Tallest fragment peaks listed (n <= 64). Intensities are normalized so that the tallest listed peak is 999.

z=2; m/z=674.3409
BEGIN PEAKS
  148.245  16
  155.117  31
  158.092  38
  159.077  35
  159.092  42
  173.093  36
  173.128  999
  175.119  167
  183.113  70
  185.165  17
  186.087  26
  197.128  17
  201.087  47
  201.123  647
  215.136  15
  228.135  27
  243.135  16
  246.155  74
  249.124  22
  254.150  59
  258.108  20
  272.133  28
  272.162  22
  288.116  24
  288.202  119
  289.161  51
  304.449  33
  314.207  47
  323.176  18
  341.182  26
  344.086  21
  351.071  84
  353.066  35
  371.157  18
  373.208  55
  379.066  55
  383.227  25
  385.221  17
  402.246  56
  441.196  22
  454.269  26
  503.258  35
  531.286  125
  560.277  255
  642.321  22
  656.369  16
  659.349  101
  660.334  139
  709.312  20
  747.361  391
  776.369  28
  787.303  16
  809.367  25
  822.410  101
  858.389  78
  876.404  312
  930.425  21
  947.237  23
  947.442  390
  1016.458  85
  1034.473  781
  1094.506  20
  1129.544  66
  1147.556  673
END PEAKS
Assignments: 175.119: y1, 289.161: y2, 402.246: y3, 531.286: y4, 660.334: y5, 747.361: y6, 876.404: y7, 947.442: y8, 1034.473: y9, 1147.556: y10, 201.123: b2, 314.207: b3, 158.092: y1-17, 272.133: y2-17, 385.221: y3-17, 642.321: y5-18, 858.389: y7-18, 1016.458: y9-18, 1129.544: y10-18, 183.113: b2-18, 383.227: b4-18, 454.269: b5-18, 173.128: a2, 159.077: int. SA, 173.093: int. AE-28, 201.087: int. AE, 228.135: int. LN, 243.135: int. EL, 254.150: int. LSA-18, 272.162: int. LSA, 288.116: int. SAE
Call: TVLSAESEELNR, 0.99
Calculated monoisotopic mass: 1346.6678 Da
Mass error: -0.4 ppm
Explained intensity: 79%
Backbone bonds with an ion: 10 of 11
Precursor neutral mass: 1346.667 Da

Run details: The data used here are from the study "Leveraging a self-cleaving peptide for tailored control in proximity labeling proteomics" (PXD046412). The sample under study is from Homo sapiens. Recorded for this sample: material: cells; extract: streptavidin pull-down of biotinylated proteins. Peptides were produced with trypsin as the protease. Data acquired on Q Exactive HF. Peaks come from MaxQuant's processed lists, in which most multiply charged fragments are given as 1+.